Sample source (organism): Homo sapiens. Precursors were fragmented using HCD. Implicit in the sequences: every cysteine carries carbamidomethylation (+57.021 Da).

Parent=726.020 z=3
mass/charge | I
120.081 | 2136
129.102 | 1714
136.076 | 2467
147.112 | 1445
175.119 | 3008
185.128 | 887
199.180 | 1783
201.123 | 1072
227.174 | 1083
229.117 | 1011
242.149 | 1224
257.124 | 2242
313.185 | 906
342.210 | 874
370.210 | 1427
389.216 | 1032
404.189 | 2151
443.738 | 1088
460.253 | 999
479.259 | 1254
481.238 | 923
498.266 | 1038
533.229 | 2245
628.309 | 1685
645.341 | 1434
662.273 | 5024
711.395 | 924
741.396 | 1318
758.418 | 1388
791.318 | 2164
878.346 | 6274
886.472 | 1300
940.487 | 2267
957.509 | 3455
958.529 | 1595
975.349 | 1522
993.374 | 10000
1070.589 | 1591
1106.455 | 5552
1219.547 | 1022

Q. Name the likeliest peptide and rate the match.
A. AANLQFIQALLDSEEENDR
Certainty: 0.99

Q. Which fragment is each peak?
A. 120.081 is immonium F, 175.119 is y1, 185.128 is internal AL, 199.180 is internal LL-CO, 201.123 is internal LD-CO, 227.174 is internal LL, 229.117 is internal LD, 242.149 is internal LQ, 257.124 is b3, 313.185 is internal IQA, 342.210 is a4, 370.210 is b4, 389.216 is internal LQF, 404.189 is y3, 460.253 is internal FIQA, 481.238 is b5-NH3, 498.266 is b5, 533.229 is y4, 628.309 is b6-NH3, 645.341 is b6, 662.273 is y5, 741.396 is b7-NH3, 758.418 is b7, 791.318 is y6, 878.346 is y7, 886.472 is b8, 940.487 is b9-NH3, 957.509 is b9, 993.374 is y8, 1070.589 is b10, 1106.455 is y9, 1219.547 is y10

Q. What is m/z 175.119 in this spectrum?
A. The peak at m/z 175.119 is the ion y1, which here means the last residue (R), charge 1+.

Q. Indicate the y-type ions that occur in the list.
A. y1, y3, y4, y5, y6, y7, y8, y9 and y10.

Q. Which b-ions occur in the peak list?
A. b3, b4, b5, b6, b7, b8, b9 and b10.